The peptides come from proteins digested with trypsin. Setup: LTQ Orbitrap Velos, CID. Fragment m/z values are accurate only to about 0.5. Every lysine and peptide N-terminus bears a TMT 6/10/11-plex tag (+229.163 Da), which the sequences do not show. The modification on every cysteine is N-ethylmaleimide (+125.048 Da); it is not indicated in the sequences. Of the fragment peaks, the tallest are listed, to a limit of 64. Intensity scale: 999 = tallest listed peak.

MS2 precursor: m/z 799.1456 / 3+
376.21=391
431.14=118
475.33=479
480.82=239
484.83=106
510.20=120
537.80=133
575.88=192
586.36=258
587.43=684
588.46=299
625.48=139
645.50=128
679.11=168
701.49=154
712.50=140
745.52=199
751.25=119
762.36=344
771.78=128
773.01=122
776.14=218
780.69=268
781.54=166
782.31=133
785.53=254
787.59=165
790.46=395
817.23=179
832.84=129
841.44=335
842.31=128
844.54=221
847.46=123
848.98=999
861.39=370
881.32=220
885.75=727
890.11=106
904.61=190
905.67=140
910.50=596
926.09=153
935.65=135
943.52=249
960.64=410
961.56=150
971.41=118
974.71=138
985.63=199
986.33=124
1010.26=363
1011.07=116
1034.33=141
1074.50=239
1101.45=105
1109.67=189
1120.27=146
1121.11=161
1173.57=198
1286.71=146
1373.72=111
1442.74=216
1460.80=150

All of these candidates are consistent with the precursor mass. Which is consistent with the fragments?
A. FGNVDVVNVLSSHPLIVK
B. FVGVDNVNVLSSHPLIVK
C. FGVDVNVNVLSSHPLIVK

Candidate A: FGNVDVVNVLSSHPLIVK.

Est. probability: 99%
Peak labels: 587.43 = b9^2, 475.33 = y2, 960.64 = b7, 790.46 = b13-H2O^2, 376.21 = y1, 861.39 = b6, 1010.26 = y17^2, 762.36 = b5, 943.52 = b7-NH3, 1074.50 = b8, 1442.74 = b12-H2O, 1173.57 = b9, 904.61 = b15^2, 1109.67 = y8, 701.49 = y4, 1460.80 = b12, 961.56 = b7 isotope, 1286.71 = b10, 935.65 = y6, 1373.72 = b11